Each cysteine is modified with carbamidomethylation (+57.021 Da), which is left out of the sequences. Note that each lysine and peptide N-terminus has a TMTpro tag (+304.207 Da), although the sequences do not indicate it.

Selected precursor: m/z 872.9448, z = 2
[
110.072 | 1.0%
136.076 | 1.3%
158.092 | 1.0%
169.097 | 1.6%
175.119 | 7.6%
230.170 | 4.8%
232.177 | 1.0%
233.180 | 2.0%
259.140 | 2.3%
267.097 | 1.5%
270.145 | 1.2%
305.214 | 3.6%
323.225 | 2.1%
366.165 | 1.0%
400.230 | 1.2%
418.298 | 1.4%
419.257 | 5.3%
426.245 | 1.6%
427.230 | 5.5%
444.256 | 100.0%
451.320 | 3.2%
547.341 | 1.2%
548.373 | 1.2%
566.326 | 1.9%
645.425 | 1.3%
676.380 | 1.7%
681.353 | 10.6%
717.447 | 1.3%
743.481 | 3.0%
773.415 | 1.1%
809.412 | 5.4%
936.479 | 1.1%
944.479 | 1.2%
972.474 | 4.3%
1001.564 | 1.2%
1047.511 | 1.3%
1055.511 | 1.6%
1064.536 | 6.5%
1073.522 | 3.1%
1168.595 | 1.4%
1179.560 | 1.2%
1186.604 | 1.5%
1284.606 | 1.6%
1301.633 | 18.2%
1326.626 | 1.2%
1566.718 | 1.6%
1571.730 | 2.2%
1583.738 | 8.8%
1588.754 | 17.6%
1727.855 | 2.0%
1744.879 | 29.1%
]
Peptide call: NFDQYTIDPATR
Posterior probability: 99%
Calculated monoisotopic mass: 1743.8753 Da
Precursor mass error: -0.1 ppm
Bonds covered: 9 of 11
Source protein: F-actin-monooxygenase MICAL2 isoform X1 (MICAL2, A0A9F5J4M9)
Measured neutral mass: 1743.875 Da
Order not fixed by the main ion series: P9-T11
Annotation: 136.076: Imm-Y | 158.092: y1-NH3 | 169.097: int PA | 175.119: y1 | 259.140: y2-NH3 | 270.145: int PAT | 305.214: whole tag | 419.257: b1 | 426.245: y4-H2O | 427.230: y4-NH3 | 444.256: y4 | 566.326: b2 | 681.353: b3 | 773.415: y7 | 809.412: b4 | 936.479: y8 | 944.479: a5 | 972.474: b5 | 1047.511: y9-NH3 | 1055.511: b6-H2O | 1064.536: y9 | 1073.522: b6 | 1168.595: b7-H2O | 1179.560: y10 | 1186.604: b7 | 1284.606: b8-NH3 | 1301.633: b8 | 1326.626: y11 | 1744.879: precursor

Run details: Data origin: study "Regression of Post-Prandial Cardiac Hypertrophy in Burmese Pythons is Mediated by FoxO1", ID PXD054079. The material is from Python bivittatus. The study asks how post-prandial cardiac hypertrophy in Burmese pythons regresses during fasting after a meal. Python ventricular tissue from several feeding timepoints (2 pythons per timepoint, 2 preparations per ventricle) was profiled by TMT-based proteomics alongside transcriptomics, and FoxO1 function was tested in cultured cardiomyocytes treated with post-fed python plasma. The sample: material: heart ventricle tissue; mixed: pooled feeding timepoints (TMT multiplex). Protein digestion was performed with trypsin. Tandem mass spectra were obtained on Q Exactive HF-X. Multiply charged fragments may be listed at their singly charged m/z, since the data were charge-deconvoluted.